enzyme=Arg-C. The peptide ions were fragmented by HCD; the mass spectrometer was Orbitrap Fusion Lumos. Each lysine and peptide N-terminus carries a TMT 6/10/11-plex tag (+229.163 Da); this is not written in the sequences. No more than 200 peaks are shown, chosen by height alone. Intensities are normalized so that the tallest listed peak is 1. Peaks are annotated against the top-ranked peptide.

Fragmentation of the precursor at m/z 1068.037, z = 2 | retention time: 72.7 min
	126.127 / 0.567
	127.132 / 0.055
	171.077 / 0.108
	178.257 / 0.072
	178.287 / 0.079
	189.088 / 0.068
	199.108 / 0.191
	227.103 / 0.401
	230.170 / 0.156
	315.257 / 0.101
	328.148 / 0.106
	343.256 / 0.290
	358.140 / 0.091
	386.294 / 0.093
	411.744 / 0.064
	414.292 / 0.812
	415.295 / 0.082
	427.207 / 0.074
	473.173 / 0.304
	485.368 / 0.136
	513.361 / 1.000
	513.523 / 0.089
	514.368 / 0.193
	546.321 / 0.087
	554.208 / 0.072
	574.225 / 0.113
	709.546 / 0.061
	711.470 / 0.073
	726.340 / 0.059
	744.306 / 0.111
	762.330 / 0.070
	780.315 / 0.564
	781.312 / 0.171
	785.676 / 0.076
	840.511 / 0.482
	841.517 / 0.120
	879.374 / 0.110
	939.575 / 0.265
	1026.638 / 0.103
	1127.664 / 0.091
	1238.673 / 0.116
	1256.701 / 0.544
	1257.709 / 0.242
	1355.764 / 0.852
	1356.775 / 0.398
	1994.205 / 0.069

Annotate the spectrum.
554.208  y5
780.315  y7
879.374  y8
343.256  b1
414.292  b2
513.361  b3
711.470  b5
840.511  b6
939.575  b7
1127.664  b9
1256.701  b10
1355.764  b11
189.088  y2-H2O
1238.673  b10-H2O
315.257  a1
386.294  a2
485.368  a3
199.108  int PT
227.103  int PE
473.173  int PEMD
230.170  cleaved tag
126.127  reporter ion
127.132  reporter ion
415.295  b2 iso1
514.368  b3 iso1
781.312  y7 iso1
841.517  b6 iso1
1257.709  b10 iso1
1356.775  b11 iso1

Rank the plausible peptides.
LAVPTEVSTEVPEMDTST
P(correct): 0.99
Other possibilities: nothing close

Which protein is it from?
Zinc finger protein 593 (ZNF593, O00488, Homo sapiens), residues 117 to 134.

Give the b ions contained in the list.
b1, b2, b3, b5, b6, b7, b9, b10 and b11.